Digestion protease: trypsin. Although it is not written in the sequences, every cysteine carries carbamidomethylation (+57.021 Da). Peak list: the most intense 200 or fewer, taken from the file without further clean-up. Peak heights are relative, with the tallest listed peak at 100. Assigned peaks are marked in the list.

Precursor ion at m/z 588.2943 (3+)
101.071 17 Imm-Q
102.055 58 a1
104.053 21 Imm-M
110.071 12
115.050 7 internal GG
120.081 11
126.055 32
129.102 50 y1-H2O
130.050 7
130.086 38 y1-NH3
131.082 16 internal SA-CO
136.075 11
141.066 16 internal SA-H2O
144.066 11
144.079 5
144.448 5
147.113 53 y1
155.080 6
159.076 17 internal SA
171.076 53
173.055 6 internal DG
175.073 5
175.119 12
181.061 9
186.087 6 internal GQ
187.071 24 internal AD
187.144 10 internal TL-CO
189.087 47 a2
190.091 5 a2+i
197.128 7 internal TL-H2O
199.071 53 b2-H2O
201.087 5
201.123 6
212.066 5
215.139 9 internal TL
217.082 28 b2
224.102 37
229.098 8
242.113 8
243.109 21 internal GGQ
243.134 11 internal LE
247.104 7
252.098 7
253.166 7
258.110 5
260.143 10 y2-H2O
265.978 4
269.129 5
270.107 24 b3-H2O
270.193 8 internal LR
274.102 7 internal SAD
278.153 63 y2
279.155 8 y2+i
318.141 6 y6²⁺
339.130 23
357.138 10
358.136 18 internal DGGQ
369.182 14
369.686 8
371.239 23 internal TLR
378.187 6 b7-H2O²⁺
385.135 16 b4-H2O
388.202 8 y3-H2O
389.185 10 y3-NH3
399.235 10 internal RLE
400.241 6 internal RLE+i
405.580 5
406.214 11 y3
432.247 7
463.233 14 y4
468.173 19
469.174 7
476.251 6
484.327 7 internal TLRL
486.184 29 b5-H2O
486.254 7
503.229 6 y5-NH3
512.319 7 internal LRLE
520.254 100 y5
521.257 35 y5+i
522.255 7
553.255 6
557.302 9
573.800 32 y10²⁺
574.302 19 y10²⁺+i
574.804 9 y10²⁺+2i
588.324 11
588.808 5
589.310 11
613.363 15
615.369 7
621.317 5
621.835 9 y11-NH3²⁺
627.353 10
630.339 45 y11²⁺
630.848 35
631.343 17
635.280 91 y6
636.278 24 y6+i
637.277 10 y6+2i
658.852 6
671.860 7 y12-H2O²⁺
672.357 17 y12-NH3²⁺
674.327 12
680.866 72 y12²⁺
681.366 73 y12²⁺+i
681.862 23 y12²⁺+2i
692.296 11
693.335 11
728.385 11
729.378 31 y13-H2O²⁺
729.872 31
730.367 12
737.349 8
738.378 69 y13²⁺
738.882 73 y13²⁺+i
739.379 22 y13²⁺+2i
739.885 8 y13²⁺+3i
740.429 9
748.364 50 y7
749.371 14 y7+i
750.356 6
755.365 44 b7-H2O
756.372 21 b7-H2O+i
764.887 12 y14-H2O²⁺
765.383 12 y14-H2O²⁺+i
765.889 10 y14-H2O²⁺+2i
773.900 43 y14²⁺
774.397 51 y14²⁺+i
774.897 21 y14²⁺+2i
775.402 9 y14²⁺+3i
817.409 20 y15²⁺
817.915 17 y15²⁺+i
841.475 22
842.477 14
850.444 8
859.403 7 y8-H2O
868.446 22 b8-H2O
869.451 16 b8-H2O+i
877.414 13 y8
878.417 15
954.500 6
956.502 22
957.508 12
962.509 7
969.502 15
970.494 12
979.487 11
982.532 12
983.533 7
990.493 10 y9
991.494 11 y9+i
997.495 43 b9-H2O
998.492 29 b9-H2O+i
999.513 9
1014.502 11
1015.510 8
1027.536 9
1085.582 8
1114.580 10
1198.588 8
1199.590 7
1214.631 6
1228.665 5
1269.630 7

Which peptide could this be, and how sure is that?
ESADTLRLELDGGQMK (firm)

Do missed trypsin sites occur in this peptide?
Missed after R7; count 1.